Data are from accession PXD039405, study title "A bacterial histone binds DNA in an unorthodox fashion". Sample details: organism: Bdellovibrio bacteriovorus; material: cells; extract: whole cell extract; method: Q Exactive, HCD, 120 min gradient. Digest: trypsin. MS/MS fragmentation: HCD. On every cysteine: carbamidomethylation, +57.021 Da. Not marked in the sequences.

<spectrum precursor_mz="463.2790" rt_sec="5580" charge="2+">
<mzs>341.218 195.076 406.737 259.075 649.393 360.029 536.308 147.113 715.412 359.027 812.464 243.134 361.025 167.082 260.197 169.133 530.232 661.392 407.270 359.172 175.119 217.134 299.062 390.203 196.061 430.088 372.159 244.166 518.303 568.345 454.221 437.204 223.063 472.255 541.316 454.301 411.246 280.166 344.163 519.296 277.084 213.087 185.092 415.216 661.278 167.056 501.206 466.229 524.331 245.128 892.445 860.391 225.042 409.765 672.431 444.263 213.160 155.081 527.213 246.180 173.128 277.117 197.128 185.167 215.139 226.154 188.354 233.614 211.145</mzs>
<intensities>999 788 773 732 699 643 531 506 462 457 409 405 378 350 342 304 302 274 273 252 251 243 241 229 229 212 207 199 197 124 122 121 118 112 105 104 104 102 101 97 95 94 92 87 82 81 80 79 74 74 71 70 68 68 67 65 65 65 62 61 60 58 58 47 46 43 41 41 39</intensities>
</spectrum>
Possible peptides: {"IPFNLPPK": "highly likely, 85%", "IPFNIPPK": "less likely, 10%"}
PTMs: none
Chemical formula: C46H72N10O10
Share of listed intensity explained: 27%
Observed mass: 924.543 Da
Order not shown by the fragments: none
Interpreted peaks (first sequence):
| m/z | ion |
|---|---|
| 147.113 | y1 |
| 211.145 | b2 |
| 226.154 | y2-H2O |
| 244.166 | y2 |
| 341.218 | y3 |
| 359.172 | internal PFN |
| 406.737 | y7++ |
| 444.263 | a4 |
| 454.301 | y4 |
| 472.255 | b4 |
| 568.345 | y5 |
| 715.412 | y6 |
| 812.464 | y7 |